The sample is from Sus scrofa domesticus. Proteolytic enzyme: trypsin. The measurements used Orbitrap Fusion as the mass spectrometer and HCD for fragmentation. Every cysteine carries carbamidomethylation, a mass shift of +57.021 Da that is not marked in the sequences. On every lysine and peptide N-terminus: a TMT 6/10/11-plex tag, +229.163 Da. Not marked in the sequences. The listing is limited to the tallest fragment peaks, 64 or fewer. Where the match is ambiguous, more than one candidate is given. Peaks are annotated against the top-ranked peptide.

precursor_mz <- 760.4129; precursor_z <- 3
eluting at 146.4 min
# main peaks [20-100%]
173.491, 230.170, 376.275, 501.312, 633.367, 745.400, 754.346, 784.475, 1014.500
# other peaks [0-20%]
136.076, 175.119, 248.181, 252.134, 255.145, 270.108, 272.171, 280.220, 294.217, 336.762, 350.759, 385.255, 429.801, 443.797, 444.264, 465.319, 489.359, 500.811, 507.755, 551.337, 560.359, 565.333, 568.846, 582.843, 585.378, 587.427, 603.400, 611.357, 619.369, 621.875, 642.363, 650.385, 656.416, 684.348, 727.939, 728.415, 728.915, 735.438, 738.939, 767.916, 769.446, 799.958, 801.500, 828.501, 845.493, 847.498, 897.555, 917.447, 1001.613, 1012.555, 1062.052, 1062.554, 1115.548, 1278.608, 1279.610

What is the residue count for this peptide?
The peptide has 15 residues.

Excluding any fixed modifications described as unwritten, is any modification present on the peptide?
No.

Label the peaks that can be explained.
175.12	y1 +R
272.17	y2 +P
385.26	y3 +L
745.40	y6 +CSI
917.45	y8 +GD
1014.50	y9 +P
507.76	y9++
1115.55	y10 +T
1278.61	y11 +Y
587.43	b1 +K
294.22	b1++
350.76	b2++ +I
443.80	b3++ +W
1001.61	b4 +D
501.31	b4++
582.84	b5++ +Y
633.37	b6++ +T
767.92	b9++ +PGD
255.15	y2-NH3
270.11	int(PGD)
136.08	imm Y
230.17	intact tag
1279.61	y11 iso1

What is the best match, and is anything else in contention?
KIWDYTPGDCSILPR (0.99)